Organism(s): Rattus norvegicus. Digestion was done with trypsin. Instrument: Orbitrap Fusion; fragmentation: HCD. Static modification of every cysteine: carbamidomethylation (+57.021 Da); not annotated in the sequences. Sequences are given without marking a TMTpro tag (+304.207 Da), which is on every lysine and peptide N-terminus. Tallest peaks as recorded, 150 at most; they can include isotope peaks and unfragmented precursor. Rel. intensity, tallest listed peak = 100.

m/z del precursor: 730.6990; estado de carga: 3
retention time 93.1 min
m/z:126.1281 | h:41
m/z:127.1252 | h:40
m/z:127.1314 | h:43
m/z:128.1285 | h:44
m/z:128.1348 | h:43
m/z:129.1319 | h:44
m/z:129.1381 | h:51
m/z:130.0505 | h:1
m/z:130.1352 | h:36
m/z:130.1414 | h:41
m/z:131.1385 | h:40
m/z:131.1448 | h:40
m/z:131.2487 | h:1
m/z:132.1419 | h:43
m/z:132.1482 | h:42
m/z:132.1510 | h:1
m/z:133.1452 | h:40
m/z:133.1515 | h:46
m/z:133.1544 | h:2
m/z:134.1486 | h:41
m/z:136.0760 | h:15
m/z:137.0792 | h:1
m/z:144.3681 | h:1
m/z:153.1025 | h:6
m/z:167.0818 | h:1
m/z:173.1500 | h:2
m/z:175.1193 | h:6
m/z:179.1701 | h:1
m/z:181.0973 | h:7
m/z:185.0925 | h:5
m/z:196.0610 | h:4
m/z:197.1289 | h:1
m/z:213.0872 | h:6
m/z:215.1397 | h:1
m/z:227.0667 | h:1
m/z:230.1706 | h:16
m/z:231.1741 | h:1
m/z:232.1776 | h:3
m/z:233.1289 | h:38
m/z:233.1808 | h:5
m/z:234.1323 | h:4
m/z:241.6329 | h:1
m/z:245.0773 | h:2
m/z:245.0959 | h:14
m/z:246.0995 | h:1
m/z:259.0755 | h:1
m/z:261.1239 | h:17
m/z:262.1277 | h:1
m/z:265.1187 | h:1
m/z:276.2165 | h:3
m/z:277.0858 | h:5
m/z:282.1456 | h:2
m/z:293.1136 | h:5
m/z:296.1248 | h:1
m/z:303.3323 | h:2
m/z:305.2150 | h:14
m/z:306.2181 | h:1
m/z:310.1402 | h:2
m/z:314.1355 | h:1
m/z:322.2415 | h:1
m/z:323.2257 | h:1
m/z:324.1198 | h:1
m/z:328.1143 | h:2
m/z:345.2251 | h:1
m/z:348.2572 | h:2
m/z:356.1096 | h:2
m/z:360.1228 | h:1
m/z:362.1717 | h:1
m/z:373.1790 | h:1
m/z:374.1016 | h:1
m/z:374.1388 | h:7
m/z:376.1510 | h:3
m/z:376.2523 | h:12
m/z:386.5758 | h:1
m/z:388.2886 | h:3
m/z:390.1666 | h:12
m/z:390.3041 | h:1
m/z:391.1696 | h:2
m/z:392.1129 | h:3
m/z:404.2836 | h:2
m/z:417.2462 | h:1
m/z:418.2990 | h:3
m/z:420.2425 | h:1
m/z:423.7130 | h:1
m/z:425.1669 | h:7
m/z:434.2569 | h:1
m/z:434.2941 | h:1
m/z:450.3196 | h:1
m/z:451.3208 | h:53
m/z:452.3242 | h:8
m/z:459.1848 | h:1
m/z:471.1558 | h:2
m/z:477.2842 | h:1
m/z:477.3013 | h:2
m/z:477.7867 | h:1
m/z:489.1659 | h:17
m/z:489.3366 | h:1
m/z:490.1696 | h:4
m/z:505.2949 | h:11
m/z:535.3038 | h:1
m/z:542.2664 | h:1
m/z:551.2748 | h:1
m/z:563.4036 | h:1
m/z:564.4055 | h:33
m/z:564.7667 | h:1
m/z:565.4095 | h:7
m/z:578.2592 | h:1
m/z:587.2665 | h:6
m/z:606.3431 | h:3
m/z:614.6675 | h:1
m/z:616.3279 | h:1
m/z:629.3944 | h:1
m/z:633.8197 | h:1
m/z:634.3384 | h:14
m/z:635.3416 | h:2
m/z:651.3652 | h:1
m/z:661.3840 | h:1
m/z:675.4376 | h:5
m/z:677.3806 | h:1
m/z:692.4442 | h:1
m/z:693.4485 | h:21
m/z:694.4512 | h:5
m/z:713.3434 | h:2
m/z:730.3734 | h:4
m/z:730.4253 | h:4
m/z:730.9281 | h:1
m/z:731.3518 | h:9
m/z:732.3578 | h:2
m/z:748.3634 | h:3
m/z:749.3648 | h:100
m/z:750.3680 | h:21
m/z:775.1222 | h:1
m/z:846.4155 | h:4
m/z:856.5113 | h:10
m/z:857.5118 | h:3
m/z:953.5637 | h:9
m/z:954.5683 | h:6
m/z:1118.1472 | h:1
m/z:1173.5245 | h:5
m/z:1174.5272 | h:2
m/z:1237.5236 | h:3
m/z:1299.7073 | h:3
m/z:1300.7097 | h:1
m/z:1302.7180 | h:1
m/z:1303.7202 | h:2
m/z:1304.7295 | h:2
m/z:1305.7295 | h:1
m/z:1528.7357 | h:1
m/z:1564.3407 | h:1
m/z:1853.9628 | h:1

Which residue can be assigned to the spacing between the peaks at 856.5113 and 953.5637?
A residue mass of 97.0528, that of proline (P), matches the observed gap of 97.0524.

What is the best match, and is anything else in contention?
AEEDPM[Oxidation]EDPYELK
How sure: 99%
Could also be: none

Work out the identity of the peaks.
{"749.3648": "b4", "451.3208": "y1", "129.1381": "reporter", "133.1515": "reporter", "129.1319": "reporter", "128.1285": "reporter", "127.1314": "reporter", "128.1348": "reporter", "132.1419": "reporter", "132.1482": "reporter", "134.1486": "reporter", "130.1414": "reporter", "126.1281": "reporter", "133.1452": "reporter", "127.1252": "reporter", "131.1385": "reporter", "131.1448": "reporter", "233.1289": "internal PY-CO", "130.1352": "reporter", "564.4055": "y2", "693.4485": "y3", "750.3680": "b4 iso1", "261.1239": "internal PY", "489.1659": "internal EDPM[Oxidation]", "136.0760": "immonium Y", "305.2150": "intact tag", "245.0959": "internal PM[Oxidation]", "634.3384": "b3", "376.2523": "b1", "390.1666": "internal PYE", "505.2949": "b2", "856.5113": "y4", "953.5637": "y5", "452.3242": "y1 iso1", "374.1388": "internal PM[Oxidation]E", "565.4095": "y2 iso1", "954.5683": "y5 iso1", "213.0872": "internal DP", "694.4512": "y3 iso1", "1173.5245": "b8-CH4SO", "185.0925": "internal DP-CO", "675.4376": "y3-H2O", "277.0858": "internal M[Oxidation]E", "293.1136": "internal YE", "234.1323": "internal PY-CO iso1", "490.1696": "internal EDPM[Oxidation] iso1", "846.4155": "b5", "857.5118": "y4 iso1", "376.1510": "internal DPY", "392.1129": "internal M[Oxidation]ED", "606.3431": "a3", "1237.5236": "b8", "348.2572": "a1", "391.1696": "internal PYE iso1", "1174.5272": "b8-CH4SO iso1", "477.3013": "a2", "133.1544": "reporter", "245.0773": "internal ED", "635.3416": "b3 iso1", "374.1016": "internal M[Oxidation]ED-H2O", "265.1187": "internal YE-CO", "227.0667": "internal ED-H2O", "246.0995": "internal PM[Oxidation] iso1", "477.7867": "y5++ iso1", "360.1228": "internal DPM[Oxidation]", "434.2941": "y1-NH3", "132.1510": "reporter", "420.2425": "y4-NH3++", "477.2842": "y5++", "262.1277": "internal PY iso1", "616.3279": "b3-H2O", "306.2181": "intact tag iso1", "259.0755": "internal M[Oxidation]E-H2O", "137.0792": "immonium Y iso1"}

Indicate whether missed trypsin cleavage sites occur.
Count: 0.

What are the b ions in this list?
b1, b2, b3, b4, b5 and b8.